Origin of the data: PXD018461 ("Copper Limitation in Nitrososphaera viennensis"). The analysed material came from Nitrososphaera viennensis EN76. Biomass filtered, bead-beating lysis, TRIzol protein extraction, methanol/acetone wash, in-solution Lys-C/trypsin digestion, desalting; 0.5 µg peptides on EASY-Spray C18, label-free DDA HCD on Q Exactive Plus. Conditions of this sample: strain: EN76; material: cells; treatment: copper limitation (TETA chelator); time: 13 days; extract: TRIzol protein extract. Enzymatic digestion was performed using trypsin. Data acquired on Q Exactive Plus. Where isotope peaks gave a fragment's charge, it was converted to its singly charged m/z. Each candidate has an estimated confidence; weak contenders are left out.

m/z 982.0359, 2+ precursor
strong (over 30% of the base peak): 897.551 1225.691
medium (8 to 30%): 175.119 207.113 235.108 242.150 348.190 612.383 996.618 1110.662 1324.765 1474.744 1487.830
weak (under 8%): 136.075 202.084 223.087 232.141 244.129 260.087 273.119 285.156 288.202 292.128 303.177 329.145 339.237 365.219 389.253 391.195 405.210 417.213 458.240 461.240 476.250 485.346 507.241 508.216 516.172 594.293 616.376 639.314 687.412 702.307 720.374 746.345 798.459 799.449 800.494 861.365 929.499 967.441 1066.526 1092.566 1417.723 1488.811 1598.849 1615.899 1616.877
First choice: SFIQYVDNVPLANLTLR
Estimated confidence: 99%
Alternative assignments: none found
Mods: none
Share of listed intensity explained: 80%
Bond coverage: 14 of 16
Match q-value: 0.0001
Protein: Piwi domain-containing protein (NVIE_009060, A0A060HNJ0)
Precursor neutral mass: 1962.057 Da
Stretches of unproven order: S1-F2, N13-L14
Labelled peaks:
immonium Y	136.075
y1	175.119
a2	207.113
b2	235.108
internal-IQ	242.150
y2	288.202
internal-QY	292.128
internal-VDN	329.145
b3	348.190
y3	389.253
internal-QYV	391.195
internal-IQY	405.210
b4-H2O	458.240
b4	476.250
y5	616.376
b5	639.314
y6	687.412
b6-H2O	720.374
y14-H2O++	799.449
y7	800.494
y8	897.551
y16-H2O++	929.499
b8	967.441
y9	996.618
b9	1066.526
y10	1110.662
y11	1225.691
y12	1324.765
y13	1487.830
y14-NH3	1598.849
y14	1615.899